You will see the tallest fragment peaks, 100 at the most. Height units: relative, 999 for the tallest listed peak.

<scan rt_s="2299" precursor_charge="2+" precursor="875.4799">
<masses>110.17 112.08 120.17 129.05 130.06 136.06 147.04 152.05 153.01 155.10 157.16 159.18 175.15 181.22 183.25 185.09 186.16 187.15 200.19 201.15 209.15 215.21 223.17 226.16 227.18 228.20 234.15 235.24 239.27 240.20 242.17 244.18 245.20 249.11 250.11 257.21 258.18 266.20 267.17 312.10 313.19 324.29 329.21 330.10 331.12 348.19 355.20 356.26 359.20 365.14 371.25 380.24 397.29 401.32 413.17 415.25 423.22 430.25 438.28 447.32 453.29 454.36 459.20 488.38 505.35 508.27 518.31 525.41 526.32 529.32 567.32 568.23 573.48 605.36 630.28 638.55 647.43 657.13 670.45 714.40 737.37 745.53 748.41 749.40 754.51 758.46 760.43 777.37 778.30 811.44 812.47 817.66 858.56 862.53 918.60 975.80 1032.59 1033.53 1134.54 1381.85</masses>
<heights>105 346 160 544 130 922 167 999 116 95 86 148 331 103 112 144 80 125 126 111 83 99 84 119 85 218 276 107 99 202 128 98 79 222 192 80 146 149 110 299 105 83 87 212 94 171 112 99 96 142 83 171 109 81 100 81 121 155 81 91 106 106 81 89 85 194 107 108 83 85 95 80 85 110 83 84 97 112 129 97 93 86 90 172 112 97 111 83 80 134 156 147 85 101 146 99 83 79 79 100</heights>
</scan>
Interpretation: LEHQLQLLQEAVNSK
Probability: 99%
Formula: C76H128N22O25 | Monoisotopic mass: 1748.9421 Da | Intensity explained: 19% | Backbone bonds with an ion: 11 of 14 | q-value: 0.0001 | Observed mass: 1748.945 Da | Order not fixed by the main ion series: L1-E2, L5-Q6, L8-Q9
Fragment ions: immonium H = 110.17; y1-18 = 129.05; y1 = 147.04; a2 = 215.21; y2 = 234.15; y3 = 348.19; b3 = 380.24; y4-17 = 430.25; y4 = 447.32; b4 = 508.27; y5 = 518.31; y6-17 = 630.28; y6 = 647.43; b6 = 749.40; y13^2 = 754.51; b7 = 862.53

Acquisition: In terms of species, the sample is from Escherichia coli. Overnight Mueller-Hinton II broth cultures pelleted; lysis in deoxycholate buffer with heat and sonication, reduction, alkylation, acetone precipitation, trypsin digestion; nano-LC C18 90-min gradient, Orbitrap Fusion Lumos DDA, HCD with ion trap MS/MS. Experimental condition: material: cell pellet; medium: Mueller-Hinton II broth; time: overnight culture. The proteins underwent trypsin digestion. These are HCD spectra acquired on Orbitrap Fusion Lumos. The fragment scans are low resolution (about ±0.5 m/z).